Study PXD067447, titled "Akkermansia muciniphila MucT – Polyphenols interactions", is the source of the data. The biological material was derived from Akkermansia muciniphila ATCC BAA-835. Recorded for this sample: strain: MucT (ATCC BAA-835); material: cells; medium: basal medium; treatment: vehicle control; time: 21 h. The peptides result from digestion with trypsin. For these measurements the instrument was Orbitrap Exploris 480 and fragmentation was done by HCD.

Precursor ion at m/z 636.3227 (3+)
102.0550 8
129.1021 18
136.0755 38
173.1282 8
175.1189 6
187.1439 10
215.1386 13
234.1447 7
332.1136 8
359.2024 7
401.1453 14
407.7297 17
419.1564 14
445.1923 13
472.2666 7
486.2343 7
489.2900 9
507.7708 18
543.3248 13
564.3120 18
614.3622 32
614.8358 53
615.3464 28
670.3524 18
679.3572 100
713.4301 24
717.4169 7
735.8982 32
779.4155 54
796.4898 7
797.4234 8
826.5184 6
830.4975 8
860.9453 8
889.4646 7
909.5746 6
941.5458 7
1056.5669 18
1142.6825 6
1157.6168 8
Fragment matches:
- a1, 102.0550
- Y immonium, 136.0755
- y1, 175.1189
- internal TL-CO, 187.1439
- internal TL, 215.1386
- y6++, 359.2024
- y7++, 407.7297
- b4-H2O, 419.1564
- y4-NH3, 472.2666
- y4, 489.2900
- y9++, 507.7708
- y10++, 564.3120
- y11++, 614.8358
- y12-H2O++, 670.3524
- y12++, 679.3572
- y13++, 735.8982
- y14++, 779.4155
- y7-NH3, 797.4234
- y15++, 860.9453
- y16++, 889.4646
Likeliest peptide: EGYSIETLAEPLDRGTR
Match probability: 99%
PTMs: none
Explained intensity: 65%
From protein: Chaperone protein HtpG (htpG, B2UP42)
Taxon: Akkermansia muciniphila
Order not shown by the fragments: A9-E10, L12-D13, R14-T16